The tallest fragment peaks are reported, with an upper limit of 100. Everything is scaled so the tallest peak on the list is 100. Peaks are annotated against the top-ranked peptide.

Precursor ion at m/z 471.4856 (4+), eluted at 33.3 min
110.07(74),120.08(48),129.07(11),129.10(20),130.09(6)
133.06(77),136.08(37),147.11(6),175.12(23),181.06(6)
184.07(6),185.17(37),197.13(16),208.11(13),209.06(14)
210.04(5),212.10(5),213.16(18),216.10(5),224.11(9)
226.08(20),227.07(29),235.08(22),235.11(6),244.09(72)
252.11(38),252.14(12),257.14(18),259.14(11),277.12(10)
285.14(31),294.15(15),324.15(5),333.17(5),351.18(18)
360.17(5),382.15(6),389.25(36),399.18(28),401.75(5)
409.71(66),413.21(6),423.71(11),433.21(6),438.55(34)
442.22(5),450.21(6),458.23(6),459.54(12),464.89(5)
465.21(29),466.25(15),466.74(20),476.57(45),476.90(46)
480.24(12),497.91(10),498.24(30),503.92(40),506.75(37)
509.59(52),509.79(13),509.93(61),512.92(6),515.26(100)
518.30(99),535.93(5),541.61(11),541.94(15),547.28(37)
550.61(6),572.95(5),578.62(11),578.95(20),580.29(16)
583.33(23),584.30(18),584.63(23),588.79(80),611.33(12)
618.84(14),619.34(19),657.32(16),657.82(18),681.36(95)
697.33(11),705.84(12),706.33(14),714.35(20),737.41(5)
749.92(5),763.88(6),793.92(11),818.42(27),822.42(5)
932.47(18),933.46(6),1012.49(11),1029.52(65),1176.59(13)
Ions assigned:
175.12 y1 +R
389.25 y3 +LT
518.30 y4 +E
681.36 y5 +Y
818.42 y6 +H
409.71 y6++
466.74 y7++ +N
1029.52 y8 +P
515.26 y8++
1176.59 y9 +F
588.79 y9++
657.32 y10++ +H
438.55 y10+++
714.35 y11++ +N
476.57 y11+++
763.88 y12++ +V
509.59 y12+++
547.28 y13+++ +I
244.09 b2 +DQ
259.14 y2-NH3
458.23 y7-NH3++
1012.49 y8-NH3
506.75 y8-NH3++
580.29 y9-NH3++
705.84 y11-NH3++
226.08 b2-H2O
227.07 b2-NH3
933.46 b8-H2O
216.10 a2
185.17 IV-CO internal
212.10 PN internal
213.16 IV internal
224.11 NH-CO internal
252.11 NH internal
257.14 HF-CO internal
285.14 HF internal
351.18 VNH internal
399.18 NHF internal
110.07 Imm-H
120.08 Imm-F
136.08 Imm-Y
476.90 y11+++ isotope
509.93 y12+++ isotope
657.82 y10++ isotope
706.33 y11-NH3++ isotope
Leading candidate: DQIVNHFPNHYELTR
Chance of being right: 0.99
Backbone bonds with an ion: 12 of 14 | Source protein: Polyglutamylase complex subunit TTLL1 (TTLL1, O95922) | Protein positions: 59-73 | Organism: Homo sapiens | Residues whose order the peaks leave open: D1-Q2, L13-T14

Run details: This one is from Homo sapiens. Tandem mass spectra were obtained by HCD.